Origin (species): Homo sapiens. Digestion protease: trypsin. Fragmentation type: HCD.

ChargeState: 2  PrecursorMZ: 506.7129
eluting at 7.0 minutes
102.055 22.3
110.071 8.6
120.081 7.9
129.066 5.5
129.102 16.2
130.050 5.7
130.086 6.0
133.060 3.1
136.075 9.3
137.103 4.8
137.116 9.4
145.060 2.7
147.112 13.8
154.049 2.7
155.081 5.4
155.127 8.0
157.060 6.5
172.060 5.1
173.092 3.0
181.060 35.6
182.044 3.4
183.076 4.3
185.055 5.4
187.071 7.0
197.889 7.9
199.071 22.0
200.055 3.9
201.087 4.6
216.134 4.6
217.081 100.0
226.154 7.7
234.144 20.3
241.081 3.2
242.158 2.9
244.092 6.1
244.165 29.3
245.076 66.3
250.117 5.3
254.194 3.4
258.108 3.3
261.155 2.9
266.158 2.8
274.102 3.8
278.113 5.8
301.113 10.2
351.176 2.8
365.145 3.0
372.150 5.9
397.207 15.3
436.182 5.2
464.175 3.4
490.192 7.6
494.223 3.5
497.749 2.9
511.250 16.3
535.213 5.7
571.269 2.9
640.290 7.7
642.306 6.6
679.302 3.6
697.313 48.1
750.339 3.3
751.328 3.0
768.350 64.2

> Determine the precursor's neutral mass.
The expression (m/z − 1.00728) × 2 evaluates to 1011.411 Da.

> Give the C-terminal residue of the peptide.
It is lysine (K).

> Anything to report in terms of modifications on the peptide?
No, nothing to report.

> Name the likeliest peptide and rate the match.
DEAGENYSK
Assignment confidence: confident, 99%

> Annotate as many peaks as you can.
147.112: y1, 234.144: y2, 397.207: y3, 511.250: y4, 640.290: y5, 697.313: y6, 768.350: y7, 245.076: b2, 129.102: y1-H2O, 130.086: y1-NH3, 216.134: y2-H2O, 494.223: y4-NH3, 679.302: y6-H2O, 750.339: y7-H2O, 751.328: y7-NH3, 217.081: a2, 129.066: int(AG), 173.092: int(EA-CO), 183.076: int(EA-H2O), 187.071: int(GE), 201.087: int(EA), 244.092: int(EN), 250.117: int(NY-CO), 258.108: int(EAG), 278.113: int(NY), 301.113: int(GEN), 365.145: int(NYS), 372.150: int(AGEN), 464.175: int(GENY), 102.055: imm. E, 136.075: imm. Y

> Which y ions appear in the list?
y1, y2, y3, y4, y5, y6 and y7.

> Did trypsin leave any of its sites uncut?
Count: 0.